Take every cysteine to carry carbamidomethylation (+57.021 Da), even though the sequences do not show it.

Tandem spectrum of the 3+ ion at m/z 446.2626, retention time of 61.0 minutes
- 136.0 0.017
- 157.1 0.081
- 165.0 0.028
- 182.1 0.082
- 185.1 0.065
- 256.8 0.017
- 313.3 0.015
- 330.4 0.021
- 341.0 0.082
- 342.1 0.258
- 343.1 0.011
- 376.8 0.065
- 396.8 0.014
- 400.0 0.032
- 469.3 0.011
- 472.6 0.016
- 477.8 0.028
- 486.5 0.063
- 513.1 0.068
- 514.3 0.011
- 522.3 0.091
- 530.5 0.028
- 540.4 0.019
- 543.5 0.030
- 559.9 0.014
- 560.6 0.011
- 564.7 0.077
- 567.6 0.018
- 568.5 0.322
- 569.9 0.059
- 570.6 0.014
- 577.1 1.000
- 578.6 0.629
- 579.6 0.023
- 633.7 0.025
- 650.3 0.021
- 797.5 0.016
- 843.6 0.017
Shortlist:
1. AIQKVFARQIY - 0.99
Elemental formula: C63H101N17O15
Precursor error: -0.3 ppm
Share of listed intensity explained: 56%
Protein: Enolase 1-1 (eno101, P40370)
Position in protein: 2-12
Observed mass: 1335.766 Da
Stretches of unproven order: A1-I2, Q3-V5, A7-I10
Assignments: 157.1 is a2, 182.1 is y1, 185.1 is b2, 540.4 is b5, 577.1 is y9++, 578.6 is b10++, 650.3 is y5

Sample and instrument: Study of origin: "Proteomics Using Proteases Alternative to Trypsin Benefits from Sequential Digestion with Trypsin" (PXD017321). Sample species: Schizosaccharomyces pombe OY26. Instrument and fragmentation method: LTQ Orbitrap Elite, CID. Expect fragment mass errors of up to 0.5 m/z.